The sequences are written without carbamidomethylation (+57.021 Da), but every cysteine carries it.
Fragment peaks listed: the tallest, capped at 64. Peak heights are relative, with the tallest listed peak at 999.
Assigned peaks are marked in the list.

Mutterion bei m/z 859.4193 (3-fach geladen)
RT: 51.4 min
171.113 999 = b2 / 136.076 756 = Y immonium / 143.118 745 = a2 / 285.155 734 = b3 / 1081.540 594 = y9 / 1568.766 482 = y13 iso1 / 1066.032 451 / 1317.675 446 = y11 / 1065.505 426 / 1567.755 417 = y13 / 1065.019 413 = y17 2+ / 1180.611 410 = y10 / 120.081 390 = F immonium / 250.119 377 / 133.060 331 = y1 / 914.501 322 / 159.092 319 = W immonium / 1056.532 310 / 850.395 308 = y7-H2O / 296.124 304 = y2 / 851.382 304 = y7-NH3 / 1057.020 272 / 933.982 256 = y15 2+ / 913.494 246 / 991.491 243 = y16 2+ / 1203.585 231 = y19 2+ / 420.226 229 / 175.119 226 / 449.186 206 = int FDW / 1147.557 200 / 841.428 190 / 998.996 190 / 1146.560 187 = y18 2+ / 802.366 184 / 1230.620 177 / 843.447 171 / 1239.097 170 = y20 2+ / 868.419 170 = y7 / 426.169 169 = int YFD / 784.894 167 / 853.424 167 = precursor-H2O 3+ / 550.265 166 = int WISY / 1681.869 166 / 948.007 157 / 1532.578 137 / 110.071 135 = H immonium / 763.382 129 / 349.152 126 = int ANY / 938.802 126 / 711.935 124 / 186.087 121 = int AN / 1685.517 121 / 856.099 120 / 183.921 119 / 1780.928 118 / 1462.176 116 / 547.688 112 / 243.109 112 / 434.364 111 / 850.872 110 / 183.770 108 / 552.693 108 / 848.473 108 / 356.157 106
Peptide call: VANYFDWISYHVGRPFISQYN (0.99)
Modified residues: none; Chemical formula: C123H166N30O32; Theoretical neutral mass: 2575.2284 Da; Precursor mass error: +3.0 ppm; Explained intensity: 61%; Neutral mass: 2575.236 Da; Order not shown by the fragments: W7-I8, S9-Y10, G13-R14, P15-Q19

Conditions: Organism(s): Homo sapiens. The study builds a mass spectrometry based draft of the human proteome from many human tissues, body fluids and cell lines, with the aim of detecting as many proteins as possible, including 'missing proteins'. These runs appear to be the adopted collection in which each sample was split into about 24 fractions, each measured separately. Fragmentation was carried out by HCD.